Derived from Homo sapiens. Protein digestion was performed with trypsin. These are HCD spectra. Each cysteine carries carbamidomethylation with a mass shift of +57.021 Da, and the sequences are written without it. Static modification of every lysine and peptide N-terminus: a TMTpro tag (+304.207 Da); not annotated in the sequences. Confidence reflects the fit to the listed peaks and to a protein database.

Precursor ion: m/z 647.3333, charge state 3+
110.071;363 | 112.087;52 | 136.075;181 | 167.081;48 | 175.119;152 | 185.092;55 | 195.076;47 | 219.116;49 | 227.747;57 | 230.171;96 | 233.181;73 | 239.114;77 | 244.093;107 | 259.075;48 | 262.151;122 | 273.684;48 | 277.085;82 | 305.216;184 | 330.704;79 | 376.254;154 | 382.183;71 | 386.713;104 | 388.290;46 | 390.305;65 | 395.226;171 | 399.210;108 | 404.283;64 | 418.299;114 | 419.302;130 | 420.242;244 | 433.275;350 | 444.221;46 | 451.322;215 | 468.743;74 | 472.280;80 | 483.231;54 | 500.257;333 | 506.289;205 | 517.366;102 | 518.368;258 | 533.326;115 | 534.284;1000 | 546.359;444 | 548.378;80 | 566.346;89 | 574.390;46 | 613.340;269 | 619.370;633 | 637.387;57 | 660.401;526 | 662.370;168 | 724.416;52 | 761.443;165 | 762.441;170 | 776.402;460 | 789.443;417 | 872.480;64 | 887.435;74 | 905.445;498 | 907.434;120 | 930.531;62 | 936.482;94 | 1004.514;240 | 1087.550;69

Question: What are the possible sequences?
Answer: AGLNEM[Oxidation]VEYITHSR
Chance of being right: 0.99
Not ruled out: nothing close

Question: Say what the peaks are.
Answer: 660.401 = b_4; 905.445 = y_7; 776.402 = y_6; 546.359 = b_3; 789.443 = b_5; 110.071 = imm(H); 433.275 = b_2; 500.257 = y_4; 613.340 = y_5; 518.368 = a_3; 1004.514 = y_8; 305.216 = tag ion; 136.075 = imm(Y); 761.443 = a_5; 376.254 = b_1; 175.119 = y_1; 262.151 = y_2; 399.210 = y_3; 244.093 = internal-NE; 936.482 = b_6; 277.085 = internal-EM[Oxidation]; 239.114 = internal-TH; 887.435 = y_7-H2O; 382.183 = y_3-NH3; 1087.550 = y_9-CH4SO; 872.480 = b_6-CH4SO; 483.231 = y_4-NH3; 112.087 = imm(R-NH3); 259.075 = internal-EM[Oxidation]-H2O; 444.221 = y_7-H2O²⁺

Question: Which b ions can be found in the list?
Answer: b1, b2, b3, b4, b5 and b6.

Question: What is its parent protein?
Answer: Serine/threonine-protein phosphatase 2A 56 kDa regulatory subunit delta isoform (PPP2R5D, Q14738), residues 147 to 160.

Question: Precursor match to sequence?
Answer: The deviation from the calculated m/z of 647.3337 is -0.7 ppm.